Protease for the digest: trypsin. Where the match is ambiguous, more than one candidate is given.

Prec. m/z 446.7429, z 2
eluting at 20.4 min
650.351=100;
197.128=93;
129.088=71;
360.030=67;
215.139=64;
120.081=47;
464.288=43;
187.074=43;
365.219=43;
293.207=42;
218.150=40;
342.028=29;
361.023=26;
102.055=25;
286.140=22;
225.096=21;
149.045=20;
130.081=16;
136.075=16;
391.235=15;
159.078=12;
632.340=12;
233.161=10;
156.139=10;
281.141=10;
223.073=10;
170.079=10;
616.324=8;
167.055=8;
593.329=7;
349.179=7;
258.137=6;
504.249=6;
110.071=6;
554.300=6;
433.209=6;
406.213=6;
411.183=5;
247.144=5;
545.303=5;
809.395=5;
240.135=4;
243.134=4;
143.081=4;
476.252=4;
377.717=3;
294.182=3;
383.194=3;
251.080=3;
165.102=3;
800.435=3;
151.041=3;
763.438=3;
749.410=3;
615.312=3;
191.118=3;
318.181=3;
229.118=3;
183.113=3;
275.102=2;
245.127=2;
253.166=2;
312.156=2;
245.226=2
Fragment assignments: 650.351 y6; 215.139 a2; 120.081 F immonium; 464.288 y4; 365.219 y3; 218.150 y2; 102.055 a1; 286.140 internal GEV; 632.340 y6-H2O; 593.329 y5; 433.209 internal GEVF; 411.183 b4-H2O; 243.134 b2; 763.438 y7; 318.181 internal VFA
Proposed peptide: EIGEVFAK
Probability correct: 0.99
Elemental formula: C41H65N9O13
Theoretical neutral mass: 891.4702 Da
Precursor error: +1.2 ppm
Explained intensity: 40%
Order taken from the database: A7-K8